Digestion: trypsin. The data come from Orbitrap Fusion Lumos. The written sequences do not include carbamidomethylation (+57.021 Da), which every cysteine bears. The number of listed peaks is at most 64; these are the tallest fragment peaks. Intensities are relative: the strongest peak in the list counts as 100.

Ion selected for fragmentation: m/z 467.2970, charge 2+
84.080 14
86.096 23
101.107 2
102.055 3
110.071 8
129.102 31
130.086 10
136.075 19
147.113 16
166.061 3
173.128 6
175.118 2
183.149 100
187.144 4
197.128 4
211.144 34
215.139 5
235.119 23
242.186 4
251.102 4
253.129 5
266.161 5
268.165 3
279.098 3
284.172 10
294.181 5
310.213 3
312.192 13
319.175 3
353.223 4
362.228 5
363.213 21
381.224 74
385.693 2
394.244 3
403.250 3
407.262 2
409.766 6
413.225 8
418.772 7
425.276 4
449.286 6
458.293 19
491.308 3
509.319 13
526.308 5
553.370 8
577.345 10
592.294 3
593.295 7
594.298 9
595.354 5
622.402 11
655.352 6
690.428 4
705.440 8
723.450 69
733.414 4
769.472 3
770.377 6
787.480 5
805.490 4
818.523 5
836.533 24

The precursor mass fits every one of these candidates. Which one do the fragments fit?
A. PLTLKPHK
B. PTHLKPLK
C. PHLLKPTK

Option A, PLTLKPHK. b and y ions with a match: 15 for A, 6 for B and 6 for C.

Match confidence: almost certain
Explained peaks: 84.080 imm. K-NH3, 86.096 imm. L/I, 101.107 imm. K, 110.071 imm. H, 129.102 y1-H2O, 130.086 y1-NH3, 147.113 y1, 183.149 a2, 187.144 internal-LT-CO, 197.128 internal-LT-H2O, 211.144 b2, 215.139 internal-LT, 235.119 internal-PH, 242.186 internal-LK, 266.161 y2-H2O, 284.172 y2, 294.181 b3-H2O, 312.192 b3, 353.223 y6-H2O 2+, 362.228 y6 2+, 363.213 y3-H2O, 381.224 y3, 394.244 b7 2+, 407.262 b4-H2O, 409.766 y7-H2O 2+, 418.772 y7 2+, 425.276 b4, 458.293 p-H2O 2+, 491.308 y4-H2O, 509.319 y4, 553.370 b5, 622.402 y5, 705.440 y6-H2O, 723.450 y6, 769.472 b7-H2O, 787.480 b7, 818.523 y7-H2O, 836.533 y7